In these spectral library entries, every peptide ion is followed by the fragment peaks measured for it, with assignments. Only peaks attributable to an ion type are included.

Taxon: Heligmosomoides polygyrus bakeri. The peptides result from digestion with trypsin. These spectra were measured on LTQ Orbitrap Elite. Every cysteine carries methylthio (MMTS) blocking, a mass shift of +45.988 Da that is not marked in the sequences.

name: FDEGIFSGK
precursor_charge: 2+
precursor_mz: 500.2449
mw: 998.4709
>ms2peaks
120.08 / 100 Imm-F | 147.11 / 6 y1 | 204.13 / 9 y2 |
235.11 / 32 a2 | 291.17 / 21 y3 | 392.14 / 3 b3 |
438.23 / 25 y4 | 551.32 / 5 y5 | 608.34 / 22 y6 |
719.37 / 8 y7-H2O | 737.38 / 33 y7 | 834.40 / 5 y8-H2O |
852.41 / 40 y8
ID confidence: 99%

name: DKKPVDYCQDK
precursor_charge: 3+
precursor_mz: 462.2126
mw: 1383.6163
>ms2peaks
129.10 / 81 y1-H2O | 136.08 / 50 Imm-Y | 147.11 / 27 y1 |
226.12 / 33 b2-H2O | 276.16 / 5 b5-NH3^2+ | 279.10 / 11 int. DY |
284.67 / 22 b5^2+ | 312.15 / 11 int. PVD | 342.19 / 47 b6^2+ |
354.21 / 9 b3-H2O | 390.20 / 20 y3 | 393.09 / 9 int. CQD |
456.54 / 49 prec-NH3^3+ | 507.21 / 14 y8^2+ | 539.20 / 100 y4 |
550.33 / 6 b5-H2O | 556.16 / 7 int. DYCQ | 562.25 / 14 b9^2+ |
568.35 / 17 b5 | 571.26 / 47 y9^2+ | 619.76 / 11 b10^2+ |
635.30 / 8 y10^2+ | 683.37 / 16 b6 | 702.26 / 68 y5 |
817.29 / 72 y6 | 846.44 / 7 b7 | 916.35 / 7 y7 |
995.42 / 6 b8 | 1013.41 / 18 y8
ID confidence: 99%